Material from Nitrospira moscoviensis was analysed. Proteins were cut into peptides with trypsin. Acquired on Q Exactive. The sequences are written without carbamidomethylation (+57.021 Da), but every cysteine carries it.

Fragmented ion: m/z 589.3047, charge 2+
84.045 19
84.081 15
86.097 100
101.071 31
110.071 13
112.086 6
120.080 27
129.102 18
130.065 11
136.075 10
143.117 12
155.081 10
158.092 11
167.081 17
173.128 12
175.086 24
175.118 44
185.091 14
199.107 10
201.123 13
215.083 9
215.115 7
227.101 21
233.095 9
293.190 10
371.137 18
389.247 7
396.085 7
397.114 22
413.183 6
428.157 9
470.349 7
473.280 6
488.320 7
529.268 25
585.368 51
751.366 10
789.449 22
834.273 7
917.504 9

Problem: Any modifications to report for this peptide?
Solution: The answer is no.

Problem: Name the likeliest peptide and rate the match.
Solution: EMQGFPVTIR
Assignment confidence: firm, 99%

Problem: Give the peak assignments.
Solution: imm. E-H2O 84.045, imm. L/I 86.097, imm. Q 101.071, imm. R-NH3 112.086, imm. F 120.080, y1-NH3 158.092, int VT-CO 173.128, y1 175.118, int VT 201.123, a2 233.095, y5 2+ 293.190, b3-H2O 371.137, y3 389.247, b4-H2O 428.157, y4 488.320, y5 585.368, y7 789.449, y8 917.504

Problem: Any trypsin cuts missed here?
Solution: It has none.

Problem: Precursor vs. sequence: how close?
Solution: Error in ppm: -1.1 (calculated m/z 589.3053).

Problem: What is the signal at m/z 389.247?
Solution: What appears at m/z 389.247 is y3, namely the last 3 residues (TIR), charge 1+.

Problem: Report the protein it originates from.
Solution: Pyruvate, phosphate dikinase (ppdK, A0A0K2GF53), residues 626 to 635.